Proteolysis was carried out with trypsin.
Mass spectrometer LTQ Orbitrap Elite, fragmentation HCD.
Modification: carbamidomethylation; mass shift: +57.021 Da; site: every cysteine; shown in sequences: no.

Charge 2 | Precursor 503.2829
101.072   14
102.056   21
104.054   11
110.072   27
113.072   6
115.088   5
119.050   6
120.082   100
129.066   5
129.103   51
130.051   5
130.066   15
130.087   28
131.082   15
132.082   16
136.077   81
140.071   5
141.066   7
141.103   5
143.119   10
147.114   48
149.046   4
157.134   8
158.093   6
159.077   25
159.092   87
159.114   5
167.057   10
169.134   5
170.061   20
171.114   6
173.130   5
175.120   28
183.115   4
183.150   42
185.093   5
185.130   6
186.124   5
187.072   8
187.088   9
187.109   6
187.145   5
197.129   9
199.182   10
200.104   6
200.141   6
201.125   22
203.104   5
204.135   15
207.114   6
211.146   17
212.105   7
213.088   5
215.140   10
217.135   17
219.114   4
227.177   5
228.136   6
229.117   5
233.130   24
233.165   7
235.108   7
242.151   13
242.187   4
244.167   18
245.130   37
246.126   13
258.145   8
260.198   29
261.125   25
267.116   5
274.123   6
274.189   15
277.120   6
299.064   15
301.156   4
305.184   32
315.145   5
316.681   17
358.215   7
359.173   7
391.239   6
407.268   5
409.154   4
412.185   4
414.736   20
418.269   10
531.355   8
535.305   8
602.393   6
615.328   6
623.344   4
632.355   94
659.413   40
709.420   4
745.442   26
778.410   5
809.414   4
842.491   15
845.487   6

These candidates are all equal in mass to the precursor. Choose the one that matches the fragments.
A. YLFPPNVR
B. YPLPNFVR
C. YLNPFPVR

Choice B, YPLPNFVR.

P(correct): 99%
What each peak is: 120.082: imm(F) | 136.077: imm(Y) | 158.093: y1-NH3 | 175.120: y1 | 233.130: a2 | 261.125: b2 | 274.189: y2 | 316.681: y5^2 | 359.173: internal PNF | 535.305: y4 | 615.328: y5-NH3 | 632.355: y5 | 745.442: y6 | 842.491: y7